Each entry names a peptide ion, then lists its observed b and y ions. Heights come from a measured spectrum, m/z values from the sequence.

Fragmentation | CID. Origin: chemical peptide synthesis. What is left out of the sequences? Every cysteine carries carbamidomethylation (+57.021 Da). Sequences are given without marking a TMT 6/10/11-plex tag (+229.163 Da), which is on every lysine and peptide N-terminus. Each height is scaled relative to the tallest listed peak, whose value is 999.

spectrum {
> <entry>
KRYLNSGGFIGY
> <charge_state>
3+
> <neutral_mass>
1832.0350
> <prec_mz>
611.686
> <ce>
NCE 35
182.081 = 40 [y1]
239.103 = 150 [y2]
352.187 = 30 [y3]
510.342 = 10 [b4++]
567.363 = 20 [b5++]
639.390 = 20 [b7++]
667.901 = 140 [b8++]
741.435 = 999 [b9++]
797.977 = 939 [b10++]
826.488 = 450 [b11++]
}

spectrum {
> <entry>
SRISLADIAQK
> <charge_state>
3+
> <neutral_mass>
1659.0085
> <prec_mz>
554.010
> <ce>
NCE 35
237.155 = 10 [b2++]
252.671 = 10 [y2++]
337.213 = 10 [b4++]
376.276 = 180 [y1]
393.755 = 20 [b5++]
402.245 = 10 [y5++]
429.274 = 30 [b6++]
437.763 = 40 [y6++]
473.303 = 10 [b2]
486.787 = 999 [b7++]
504.334 = 160 [y2]
537.821 = 50 [y8++]
543.329 = 220 [b8++]
575.371 = 200 [y3]
578.848 = 200 [b9++]
586.387 = 20 [b3]
594.363 = 10 [y9++]
642.877 = 80 [b10++]
672.414 = 10 [y10++]
673.419 = 10 [b4]
688.456 = 390 [y4]
786.503 = 10 [b5]
803.482 = 30 [y5]
874.520 = 10 [y6]
972.568 = 40 [b7]
}

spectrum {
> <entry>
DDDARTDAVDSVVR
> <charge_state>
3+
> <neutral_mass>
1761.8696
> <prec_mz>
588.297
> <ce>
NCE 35
175.119 = 10 [y1]
345.197 = 20 [b1]
401.698 = 10 [b5++]
460.224 = 270 [b2]
509.736 = 90 [b7++]
545.254 = 10 [b8++]
575.251 = 599 [b3]
594.820 = 999 [y11++]
646.288 = 10 [b4]
652.334 = 320 [y12++]
674.383 = 20 [y6]
695.818 = 40 [b11++]
709.847 = 20 [y13++]
745.420 = 180 [y7]
794.886 = 60 [b13++]
860.447 = 20 [y8]
961.495 = 30 [y9]
}